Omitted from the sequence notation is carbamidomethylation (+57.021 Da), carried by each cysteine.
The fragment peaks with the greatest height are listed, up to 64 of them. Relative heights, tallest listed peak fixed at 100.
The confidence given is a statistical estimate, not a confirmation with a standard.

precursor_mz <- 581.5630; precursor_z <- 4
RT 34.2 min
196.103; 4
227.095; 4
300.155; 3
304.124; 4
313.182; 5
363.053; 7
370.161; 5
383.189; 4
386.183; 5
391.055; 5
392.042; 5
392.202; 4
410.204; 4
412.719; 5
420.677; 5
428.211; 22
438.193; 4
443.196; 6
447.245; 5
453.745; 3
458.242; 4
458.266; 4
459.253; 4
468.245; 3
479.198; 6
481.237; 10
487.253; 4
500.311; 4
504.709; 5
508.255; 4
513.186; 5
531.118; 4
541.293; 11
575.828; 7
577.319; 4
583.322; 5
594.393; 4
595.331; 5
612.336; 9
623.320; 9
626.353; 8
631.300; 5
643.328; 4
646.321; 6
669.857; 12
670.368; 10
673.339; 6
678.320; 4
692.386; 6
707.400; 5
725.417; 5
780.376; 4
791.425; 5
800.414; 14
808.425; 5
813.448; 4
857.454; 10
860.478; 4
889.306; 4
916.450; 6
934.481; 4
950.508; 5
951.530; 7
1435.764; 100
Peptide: LAAGDAILYPSTSLHHVTTVTR, probability 99%
Mods: none
Elemental formula: C103H167N29O32
Calculated monoisotopic mass: 2322.2332 Da
Share of listed intensity explained: 46%
Protein match: PKHD-type hydroxylase CC_0027 (CC_0027, Q9AC39)
Protein positions: 145-166
Protein's organism: Caulobacter vibrioides
Precursor neutral mass: 2322.223 Da
Order taken from the database: L1-G4, A6-I7, S13-L14, H16-V17, T18-R22
Interpreted peaks: 1435.764 (y13); 428.211 (b5); 669.857 (y12^2); 481.237 (b6-H2O); 612.336 (b7); 626.353 (y11^2); 575.828 (y10^2); 313.182 (b4); 725.417 (b8); 950.508 (y8); 707.400 (b8-H2O); 458.266 (y4-H2O); 459.253 (y4-NH3); 577.319 (y5); 813.448 (y7); 410.204 (b5-H2O); 300.155 (int. DAI)

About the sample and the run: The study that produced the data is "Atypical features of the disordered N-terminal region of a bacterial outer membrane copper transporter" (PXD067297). Material from Caulobacter vibrioides NA1000 was analysed. Protein digestion was performed with trypsin. Analysis was carried out on timsTOF Pro.